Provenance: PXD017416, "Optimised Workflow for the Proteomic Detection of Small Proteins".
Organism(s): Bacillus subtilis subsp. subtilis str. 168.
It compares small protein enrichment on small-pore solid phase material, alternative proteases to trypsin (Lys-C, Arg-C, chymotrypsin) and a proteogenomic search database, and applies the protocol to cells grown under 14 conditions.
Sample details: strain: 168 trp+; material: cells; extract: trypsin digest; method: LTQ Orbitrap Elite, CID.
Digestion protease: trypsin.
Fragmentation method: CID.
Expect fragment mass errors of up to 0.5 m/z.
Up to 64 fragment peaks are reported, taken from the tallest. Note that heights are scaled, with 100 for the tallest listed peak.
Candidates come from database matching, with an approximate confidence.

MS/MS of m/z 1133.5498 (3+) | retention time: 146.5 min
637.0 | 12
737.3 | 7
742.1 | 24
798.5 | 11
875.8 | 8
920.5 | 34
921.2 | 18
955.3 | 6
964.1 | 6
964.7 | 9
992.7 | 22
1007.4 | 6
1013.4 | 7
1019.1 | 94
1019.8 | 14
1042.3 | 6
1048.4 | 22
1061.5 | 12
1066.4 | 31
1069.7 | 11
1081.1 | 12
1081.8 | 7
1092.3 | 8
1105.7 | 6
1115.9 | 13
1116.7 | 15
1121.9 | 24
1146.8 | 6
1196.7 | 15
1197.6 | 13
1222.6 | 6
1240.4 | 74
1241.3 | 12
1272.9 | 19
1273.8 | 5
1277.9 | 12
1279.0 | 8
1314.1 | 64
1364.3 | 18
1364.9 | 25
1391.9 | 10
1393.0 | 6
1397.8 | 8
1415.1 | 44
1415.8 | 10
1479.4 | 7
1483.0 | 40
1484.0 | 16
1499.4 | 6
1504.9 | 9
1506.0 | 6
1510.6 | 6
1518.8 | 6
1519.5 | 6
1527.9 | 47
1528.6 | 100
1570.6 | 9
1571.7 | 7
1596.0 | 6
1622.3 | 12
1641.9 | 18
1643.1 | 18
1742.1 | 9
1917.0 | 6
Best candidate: GVTSPETTFSTC[Carbamidomethyl]FGSPFLPLPAH[Carbamidomethyl]VYAEMLGK
Estimated confidence: speculative
Not ruled out: GVTSPETTFSTC[Carbamidomethyl]FGSPFLPLPAHVYAE[Carbamidomethyl]MLGK [speculative]; GVTSPETTFSTC[Carbamidomethyl]FGSPFLPLPAHVYAEM[Carbamidomethyl]LGK [speculative]
The peaks do not settle the modification site.
Measured neutral mass: 3397.628 Da
Peak labels for the first candidate: [(637.0, "y11 2+"), (742.1, "y13 2+"), (798.5, "y14 2+ or y21 3+"), (920.5, "b9 or y16 2+"), (955.3, "y17-H2O 2+"), (964.1, "y17 2+"), (992.7, "y18 2+"), (1019.1, "y27 3+"), (1066.4, "y19 2+"), (1081.8, "y29 3+"), (1196.7, "y21 2+"), (1240.4, "y22 2+"), (1272.9, "y11"), (1273.8, "y11 13C"), (1314.1, "y23 2+"), (1364.3, "y24 2+"), (1397.8, "b13-H2O"), (1415.1, "y25 2+"), (1415.8, "b13"), (1479.4, "y26 2+"), (1483.0, "y13"), (1484.0, "y13 13C"), (1518.8, "y27-H2O 2+"), (1527.9, "y27 2+"), (1596.0, "y14"), (1917.0, "b18")]